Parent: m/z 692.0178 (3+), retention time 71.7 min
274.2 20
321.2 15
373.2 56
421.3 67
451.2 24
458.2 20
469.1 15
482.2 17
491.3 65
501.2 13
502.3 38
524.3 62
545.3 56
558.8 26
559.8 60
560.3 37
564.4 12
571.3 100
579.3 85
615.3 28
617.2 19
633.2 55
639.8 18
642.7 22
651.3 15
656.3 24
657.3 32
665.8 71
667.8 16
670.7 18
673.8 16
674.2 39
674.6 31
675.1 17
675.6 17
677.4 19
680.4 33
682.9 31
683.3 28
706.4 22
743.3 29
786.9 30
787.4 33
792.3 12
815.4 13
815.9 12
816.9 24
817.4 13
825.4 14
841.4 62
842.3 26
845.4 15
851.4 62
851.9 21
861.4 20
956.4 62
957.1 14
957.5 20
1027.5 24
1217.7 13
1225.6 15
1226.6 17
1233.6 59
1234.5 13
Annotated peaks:
b10^2+: 665.8
y7^2+: 421.3
b2: 491.3
y8: 956.4
y7: 841.4
b13^2+: 851.4
b8^2+: 559.8
b9: 1233.6
y3: 373.2
y4: 502.3
b12^2+: 787.4
y5: 615.3
y7 isotope: 842.3
y9: 1027.5
y12-H2O^2+: 706.4
b6: 861.4
b9^2+: 617.2
b9 isotope: 1234.5
y14^2+: 792.3
Call: [TMTpro]-SVPGTDWADPELEPTR
Chance of being right: 99%
Lower-ranked matches: none in contention
Modified residues: a TMTpro tag on the N-terminus; Error: -1.1 ppm; Cleavages seen: 9 of 15; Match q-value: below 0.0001

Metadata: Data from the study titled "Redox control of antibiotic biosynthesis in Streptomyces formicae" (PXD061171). Sample organism: Streptomyces formicae. Recorded for this sample: material: whole-cell biomass; medium: SFM agar; time: 5 days growth. Protease for the digest: trypsin. Fragment spectra were generated by CID and measured on Orbitrap Eclipse. Expect fragment mass errors of up to 0.5 m/z.